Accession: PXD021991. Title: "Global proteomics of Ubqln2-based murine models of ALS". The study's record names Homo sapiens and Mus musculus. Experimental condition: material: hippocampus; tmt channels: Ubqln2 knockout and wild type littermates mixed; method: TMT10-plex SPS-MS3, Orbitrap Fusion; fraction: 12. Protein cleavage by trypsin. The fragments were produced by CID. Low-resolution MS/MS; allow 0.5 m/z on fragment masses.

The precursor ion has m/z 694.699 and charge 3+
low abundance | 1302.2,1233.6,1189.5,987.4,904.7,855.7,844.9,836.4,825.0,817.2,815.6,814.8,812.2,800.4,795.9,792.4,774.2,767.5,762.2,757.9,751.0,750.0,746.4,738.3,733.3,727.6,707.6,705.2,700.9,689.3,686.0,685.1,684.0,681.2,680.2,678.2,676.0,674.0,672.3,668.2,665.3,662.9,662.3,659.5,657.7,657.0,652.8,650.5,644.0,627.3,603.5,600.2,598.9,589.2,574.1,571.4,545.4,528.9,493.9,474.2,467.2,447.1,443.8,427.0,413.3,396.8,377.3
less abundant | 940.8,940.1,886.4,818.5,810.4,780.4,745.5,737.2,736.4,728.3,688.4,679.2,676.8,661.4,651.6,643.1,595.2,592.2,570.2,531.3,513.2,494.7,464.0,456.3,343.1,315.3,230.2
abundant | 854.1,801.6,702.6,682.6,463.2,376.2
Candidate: (tmt)-GC(cam)PVTAATSDLTSESK(tmt) (99%)
Modifications: a TMT 6/10/11-plex tag on the N-terminus, carbamidomethylation on C2 and a TMT 6/10/11-plex tag on K16; Molecular formula: C81[13C]8H150N20[15N]2O32S; Calculated monoisotopic mass: 2081.0716 Da; Backbone bonds with an ion: 10 of 15; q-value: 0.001; From protein: Holocytochrome c-type synthase (Hccs, P53702); Residues: 38-53; Organism: Mus musculus; Precursor neutral mass: 2081.075 Da; Order taken from the database: G1-C2, P3-V4, T5-A7, S9-D10
Peak identities: y1 +K(tmt) (376.2); y2 +S (463.2); y3 +E (592.2); y4 +S (679.2); y5 +T (780.4); y9++ (598.9); y14++ (818.5); b2 +(tmt)-GC(cam) (447.1); b4 +PV (643.1); b7 +TAA (886.4); b8 +T (987.4); b8++ (494.7); b10 +SD (1189.5); b10++ (595.2); b11++ +L (651.6); b12++ +T (702.6); b14++ +SE (810.4); b15++ +S (854.1); b9-H2O++ (528.9); b14-H2O++ (801.6); y1 M+1 (377.3); y2 M+1 (464.0); b4 M+1 (644.0); y4 M+1 (680.2)